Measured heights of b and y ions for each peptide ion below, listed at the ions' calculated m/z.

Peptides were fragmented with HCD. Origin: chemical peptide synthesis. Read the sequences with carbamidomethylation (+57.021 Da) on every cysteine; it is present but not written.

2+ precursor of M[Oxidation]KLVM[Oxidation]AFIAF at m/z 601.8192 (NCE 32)
```text
166.086,"999" y1
237.123,"709" y2
276.138,"80" b2
318.166,"120" b5^2+
350.207,"30" y3
353.685,"400" b6^2+
389.222,"80" b3
427.219,"280" b7^2+
483.761,"40" b8^2+
488.290,"80" b4
635.326,"130" b5
706.363,"829" b6
853.431,"909" b7
966.515,"260" b8
1037.552,"90" b9
```

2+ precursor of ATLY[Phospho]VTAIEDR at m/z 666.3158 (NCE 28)
```text
173.092,"120" b2
175.119,"150" y1
286.176,"30" b3
290.146,"140" y2
419.188,"340" y3
529.206,"310" b4
532.273,"340" y4
580.273,"719" y9^2+
603.310,"450" y5
628.274,"110" b5
630.797,"140" y10^2+
704.357,"969" y6
729.322,"30" b6
800.359,"30" b7
803.426,"759" y7
1046.455,"999" y8
1159.539,"270" y9
```

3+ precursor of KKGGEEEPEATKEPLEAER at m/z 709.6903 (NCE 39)
```text
129.102,"809" b2^2+
175.119,"260" y1
186.124,"20" b4^2+
257.197,"70" b2
304.162,"40" y2
314.219,"10" b3
315.166,"10" b6^2+
357.693,"60" y6^2+
375.199,"180" y3
428.214,"40" b8^2+
492.735,"10" b9^2+
500.283,"30" b5
504.241,"110" y4
528.254,"20" b10^2+
572.304,"10" y10^2+
617.325,"110" y5
629.325,"50" b6
685.352,"90" y12^2+
707.346,"20" b13^2+
714.378,"999" y6
758.368,"140" b7
843.421,"290" y7
935.937,"20" y17^2+
971.516,"140" y8
984.463,"50" b9
999.984,"10" y18^2+
1055.500,"50" b10
1072.563,"110" y9
1143.600,"60" y10
1156.548,"30" b11
1272.643,"20" y11
1369.696,"70" y12
```

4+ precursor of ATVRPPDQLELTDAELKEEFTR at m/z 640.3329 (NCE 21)
```text
173.092,"275" b2
428.262,"125" b4
433.230,"200" b8^2+
461.753,"25" y7^2+
489.772,"275" b9^2+
526.275,"25" y8^2+
554.293,"225" b10^2+
561.793,"75" y9^2+
565.293,"125" y14^3+
607.979,"50" y15^3+
610.835,"100" b11^2+
619.307,"150" y10^2+
661.359,"75" b12^2+
669.830,"375" y11^2+
681.320,"25" y5
711.023,"125" y18^3+
726.372,"575" y12^2+
737.394,"75" b7
763.057,"275" y19^3+
790.894,"724" y13^2+
796.080,"999" y20^3+
829.762,"125" y21^3+
847.436,"250" y14^2+
865.453,"200" b8
911.465,"25" y15^2+
978.537,"50" b9
1107.579,"50" b10
```

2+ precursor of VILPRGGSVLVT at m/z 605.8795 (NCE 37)
```text
120.066,"200" y1
213.160,"500" b2
219.134,"290" y2
326.244,"30" b3
390.740,"40" b8^2+
440.274,"20" b9^2+
579.398,"30" b5
780.473,"400" b8
879.541,"999" b9
885.515,"220" y9
992.625,"899" b10
998.599,"150" y10
1091.693,"40" b11
```

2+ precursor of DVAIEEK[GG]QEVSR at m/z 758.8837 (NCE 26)
```text
175.119,"60" y1
215.103,"260" b2
262.151,"290" y2
286.140,"749" b3
361.219,"130" y3
399.224,"220" b4
490.262,"150" y4
495.254,"30" y7^2+
528.266,"100" b5
559.775,"100" y8^2+
616.318,"480" y9^2+
618.321,"270" y5
651.836,"609" y10^2+
657.309,"50" b6
701.370,"40" y11^2+
860.458,"280" y6
899.447,"70" b7
989.501,"440" y7
1027.505,"50" b8
1118.544,"999" y8
1156.548,"60" b9
1231.628,"230" y9
1255.616,"80" b10
1302.665,"130" y10
1342.649,"20" b11
```

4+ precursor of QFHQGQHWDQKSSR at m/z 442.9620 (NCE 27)
```text
175.095,"18" y3^2+
175.119,"70" y1
239.143,"123" y4^2+
262.151,"140" y2
276.134,"18" b2
303.172,"596" y5^2+
348.505,"88" y8^3+
349.183,"999" y3
410.199,"105" y10^3+
413.193,"70" b3
452.885,"35" y11^3+
453.725,"228" y7^2+
477.278,"105" y4
498.571,"350" y12^3+
522.255,"245" y8^2+
547.594,"158" y13^3+
582.752,"245" b9^2+
598.273,"35" b5
605.337,"35" y5
614.794,"140" y10^2+
646.781,"18" b10^2+
678.824,"70" y11^2+
720.363,"88" y6
906.443,"35" y7
```